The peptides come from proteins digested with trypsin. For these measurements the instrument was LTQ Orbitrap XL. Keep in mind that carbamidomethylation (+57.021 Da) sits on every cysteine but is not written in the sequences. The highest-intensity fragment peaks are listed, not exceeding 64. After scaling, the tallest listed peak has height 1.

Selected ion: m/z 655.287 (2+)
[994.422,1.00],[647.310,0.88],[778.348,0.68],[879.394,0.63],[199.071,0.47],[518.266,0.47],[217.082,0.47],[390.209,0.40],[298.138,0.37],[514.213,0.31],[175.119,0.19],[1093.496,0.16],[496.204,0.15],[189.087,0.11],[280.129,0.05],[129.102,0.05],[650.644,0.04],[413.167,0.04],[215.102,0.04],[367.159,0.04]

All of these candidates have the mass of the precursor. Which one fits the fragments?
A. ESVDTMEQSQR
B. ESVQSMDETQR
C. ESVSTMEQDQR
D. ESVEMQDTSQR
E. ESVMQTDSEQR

A, i.e. ESVDTMEQSQR. The matched b and y ions number 9 for A, 4 for B, 4 for C, 5 for D and 4 for E.

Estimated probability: 99%
Assignments:
175.119,y1
189.087,a2
199.071,b2-H2O
215.102,int. VD
217.082,b2
298.138,b3-H2O
390.209,y3
413.167,b4-H2O
514.213,b5-H2O
518.266,y4
647.310,y5
778.348,y6
879.394,y7
994.422,y8
1093.496,y9